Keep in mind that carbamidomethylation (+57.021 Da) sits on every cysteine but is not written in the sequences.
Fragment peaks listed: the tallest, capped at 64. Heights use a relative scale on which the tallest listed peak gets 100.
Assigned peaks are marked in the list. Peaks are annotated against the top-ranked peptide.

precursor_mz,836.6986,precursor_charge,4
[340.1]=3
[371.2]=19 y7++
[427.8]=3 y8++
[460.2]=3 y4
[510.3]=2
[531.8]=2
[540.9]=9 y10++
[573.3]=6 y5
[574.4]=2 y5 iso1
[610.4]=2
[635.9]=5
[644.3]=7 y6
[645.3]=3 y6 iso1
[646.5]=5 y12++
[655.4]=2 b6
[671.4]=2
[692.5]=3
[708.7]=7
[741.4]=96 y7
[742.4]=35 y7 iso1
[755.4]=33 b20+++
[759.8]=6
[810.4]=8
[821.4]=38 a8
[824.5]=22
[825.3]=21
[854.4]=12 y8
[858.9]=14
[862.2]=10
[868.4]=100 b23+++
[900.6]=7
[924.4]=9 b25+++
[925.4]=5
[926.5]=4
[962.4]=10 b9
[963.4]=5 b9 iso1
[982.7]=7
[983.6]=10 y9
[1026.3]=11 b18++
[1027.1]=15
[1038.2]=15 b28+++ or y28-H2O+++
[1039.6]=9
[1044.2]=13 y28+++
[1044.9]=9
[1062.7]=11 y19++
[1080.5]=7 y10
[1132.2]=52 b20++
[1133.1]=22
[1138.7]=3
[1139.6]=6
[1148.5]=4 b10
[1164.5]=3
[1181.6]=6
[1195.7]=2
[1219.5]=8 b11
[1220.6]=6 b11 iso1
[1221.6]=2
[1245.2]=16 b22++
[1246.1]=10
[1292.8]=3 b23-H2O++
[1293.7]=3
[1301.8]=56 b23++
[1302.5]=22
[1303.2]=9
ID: VLLSLEHGLWAPNLHFHSPNPEIPALLDGR at M+1
Confidence in the match: very likely
Also possible: nothing close
Modifications: none
Explained intensity: 70%
From protein: Fatty acid synthase (FASN, P49327)
Residues the ladder does not order: V1-L2, L3-E6, H7-L9, P12-S18, P19-N20, L27-R30

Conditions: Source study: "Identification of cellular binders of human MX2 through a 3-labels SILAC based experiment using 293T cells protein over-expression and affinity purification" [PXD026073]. Source species: Homo sapiens. Recorded for this sample: strain: 293T; material: cell lysate; extract: streptavidin affinity purification. The proteins underwent trypsin digestion. The instrument used was LTQ Orbitrap Velos. MS2 resolution: low (0.5 m/z tolerance).